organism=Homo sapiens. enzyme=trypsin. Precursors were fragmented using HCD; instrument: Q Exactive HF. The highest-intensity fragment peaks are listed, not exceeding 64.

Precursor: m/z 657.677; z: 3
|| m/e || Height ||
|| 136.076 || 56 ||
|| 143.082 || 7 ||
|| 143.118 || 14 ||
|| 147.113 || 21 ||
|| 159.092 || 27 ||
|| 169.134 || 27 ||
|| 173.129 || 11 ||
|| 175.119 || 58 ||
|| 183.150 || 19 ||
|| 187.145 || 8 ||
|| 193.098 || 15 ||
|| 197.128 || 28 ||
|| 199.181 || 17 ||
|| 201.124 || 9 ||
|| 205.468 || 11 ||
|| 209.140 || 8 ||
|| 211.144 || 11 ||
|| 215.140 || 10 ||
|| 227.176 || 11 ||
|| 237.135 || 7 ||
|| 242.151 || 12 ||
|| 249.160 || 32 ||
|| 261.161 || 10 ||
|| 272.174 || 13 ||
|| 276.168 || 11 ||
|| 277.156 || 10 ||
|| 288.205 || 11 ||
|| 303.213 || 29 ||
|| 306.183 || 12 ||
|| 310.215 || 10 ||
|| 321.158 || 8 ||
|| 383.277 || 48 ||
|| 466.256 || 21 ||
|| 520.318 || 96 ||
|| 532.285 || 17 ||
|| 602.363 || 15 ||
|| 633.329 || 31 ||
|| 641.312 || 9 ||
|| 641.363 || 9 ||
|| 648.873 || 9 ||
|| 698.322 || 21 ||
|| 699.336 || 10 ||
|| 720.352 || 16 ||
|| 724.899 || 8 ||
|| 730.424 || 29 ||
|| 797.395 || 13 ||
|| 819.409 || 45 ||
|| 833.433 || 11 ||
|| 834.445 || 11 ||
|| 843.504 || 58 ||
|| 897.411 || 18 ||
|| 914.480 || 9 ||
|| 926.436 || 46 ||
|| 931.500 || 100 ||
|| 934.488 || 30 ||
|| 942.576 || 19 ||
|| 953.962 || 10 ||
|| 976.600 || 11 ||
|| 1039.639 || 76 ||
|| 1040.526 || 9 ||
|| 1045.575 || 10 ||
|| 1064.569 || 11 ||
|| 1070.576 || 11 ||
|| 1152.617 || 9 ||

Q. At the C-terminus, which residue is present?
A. Arginine, symbol R.

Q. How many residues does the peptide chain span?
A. Peptide length = 17 residues.

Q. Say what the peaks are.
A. y1 +R = 175.119 | y2 +K = 303.213 | y5 +GGD = 532.285 | y6 +T = 633.329 | y7 +W = 819.409 | y9 +IL = 1045.575 | b2 +HV = 237.135 | b5 +EFQ = 641.312 | b5++ = 321.158 | b6 +G = 698.322 | b7 +V = 797.395 | b8 +E = 926.436 | b10 +IL = 1152.617 | y8-H2O = 914.480 | a2 = 209.140 | Imm-W = 159.092

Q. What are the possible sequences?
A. HVEFQGVEILWTGGDKR 0.99

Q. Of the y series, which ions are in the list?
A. y1, y2, y5, y6, y7 and y9.

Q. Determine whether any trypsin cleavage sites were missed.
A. The enzyme failed to cut after K16, giving a count of 1.

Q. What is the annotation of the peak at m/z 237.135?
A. m/z 237.135 is b2: the first 2 residues (HV), charge 1+.